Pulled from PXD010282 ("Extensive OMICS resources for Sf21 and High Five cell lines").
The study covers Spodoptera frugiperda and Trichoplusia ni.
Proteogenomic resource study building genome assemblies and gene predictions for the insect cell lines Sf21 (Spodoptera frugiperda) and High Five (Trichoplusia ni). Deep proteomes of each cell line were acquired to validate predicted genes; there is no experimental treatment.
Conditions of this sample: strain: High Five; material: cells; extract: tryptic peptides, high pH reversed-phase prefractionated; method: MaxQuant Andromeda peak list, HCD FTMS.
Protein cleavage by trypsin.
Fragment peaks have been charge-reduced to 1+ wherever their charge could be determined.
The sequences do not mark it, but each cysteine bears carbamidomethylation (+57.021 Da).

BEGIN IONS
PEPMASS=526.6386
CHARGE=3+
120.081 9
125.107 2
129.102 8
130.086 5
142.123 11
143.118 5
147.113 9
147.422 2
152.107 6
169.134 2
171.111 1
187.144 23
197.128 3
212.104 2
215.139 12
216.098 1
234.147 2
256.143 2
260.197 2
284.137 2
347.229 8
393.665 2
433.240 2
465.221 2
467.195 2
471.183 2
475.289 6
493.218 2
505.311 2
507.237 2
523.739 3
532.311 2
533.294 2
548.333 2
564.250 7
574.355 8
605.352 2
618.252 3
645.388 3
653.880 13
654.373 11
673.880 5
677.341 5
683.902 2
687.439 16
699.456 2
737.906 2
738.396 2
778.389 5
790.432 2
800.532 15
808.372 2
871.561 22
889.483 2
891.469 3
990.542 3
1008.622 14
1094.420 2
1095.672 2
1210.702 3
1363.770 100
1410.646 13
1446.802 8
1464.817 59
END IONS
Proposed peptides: {"LTGPNSHAILVQSLK": "99%"}
Chemical formula: C70H120N20O21; Monoisotopic mass: 1576.8937 Da; Mass error: +0.2 ppm; Bond coverage: 14 of 14; Protein's organism: Trichoplusia ni; Precursor neutral mass: 1576.894 Da
Annotation: 147.113 -> y1 +K | 260.197 -> y2 +L | 347.229 -> y3 +S | 475.289 -> y4 +Q | 574.355 -> y5 +V | 687.439 -> y6 +L | 800.532 -> y7 +I | 871.561 -> y8 +A | 1008.622 -> y9 +H | 548.333 -> y10 2+ +S | 605.352 -> y11 2+ +N | 653.880 -> y12 2+ +P | 1363.770 -> y13 +G | 1464.817 -> y14 +T | 215.139 -> b2 +LT | 778.389 -> b8 | 891.469 -> b9 +I | 129.102 -> y1-H2O | 130.086 -> y1-NH3 | 673.880 -> y13-NH3 2+ | 1446.802 -> y14-H2O | 197.128 -> b2-H2O | 187.144 -> a2 | 212.104 -> int(PN) | 216.098 -> int(QS)